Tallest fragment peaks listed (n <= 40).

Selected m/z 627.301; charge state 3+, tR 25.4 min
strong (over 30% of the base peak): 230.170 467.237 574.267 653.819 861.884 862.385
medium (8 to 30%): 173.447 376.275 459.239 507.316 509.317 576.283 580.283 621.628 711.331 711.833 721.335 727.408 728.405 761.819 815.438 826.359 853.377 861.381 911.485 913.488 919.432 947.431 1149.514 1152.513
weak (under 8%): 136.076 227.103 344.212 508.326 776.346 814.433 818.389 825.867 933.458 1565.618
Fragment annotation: nothing assigned
Likeliest peptide: no reliable match
Neutral mass: 1878.881 Da

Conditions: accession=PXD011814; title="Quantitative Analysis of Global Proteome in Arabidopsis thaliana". Source organism: Arabidopsis thaliana. Sample conditions: material: seedling. Cleavage enzyme: trypsin. Note that the data were acquired on Q Exactive with HCD fragmentation.